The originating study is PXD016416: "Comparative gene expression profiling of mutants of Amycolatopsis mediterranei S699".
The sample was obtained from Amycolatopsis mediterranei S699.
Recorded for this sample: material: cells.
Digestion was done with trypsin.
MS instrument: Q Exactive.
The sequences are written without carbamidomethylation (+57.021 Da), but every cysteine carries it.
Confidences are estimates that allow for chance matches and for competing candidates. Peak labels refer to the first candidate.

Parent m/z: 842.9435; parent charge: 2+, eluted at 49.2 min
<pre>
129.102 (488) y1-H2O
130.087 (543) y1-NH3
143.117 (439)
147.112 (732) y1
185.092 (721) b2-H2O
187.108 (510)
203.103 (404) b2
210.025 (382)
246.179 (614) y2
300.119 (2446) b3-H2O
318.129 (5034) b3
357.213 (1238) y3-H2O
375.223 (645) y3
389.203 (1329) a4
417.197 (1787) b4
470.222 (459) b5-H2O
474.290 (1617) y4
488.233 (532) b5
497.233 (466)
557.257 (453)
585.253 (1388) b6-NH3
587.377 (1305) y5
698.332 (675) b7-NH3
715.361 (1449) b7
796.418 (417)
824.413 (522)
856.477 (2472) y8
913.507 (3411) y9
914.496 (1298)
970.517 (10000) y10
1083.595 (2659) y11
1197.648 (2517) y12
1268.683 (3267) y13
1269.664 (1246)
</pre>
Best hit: TTDVANLGGPGDIVEVK
Confidence in the match: 99%
Modified residues: none | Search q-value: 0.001 | From protein: Large ribosomal subunit protein bL9 (rplI, A0A9R0P9W5) | Precursor neutral mass: 1683.872 Da | Specificity: one end was not made by the enzyme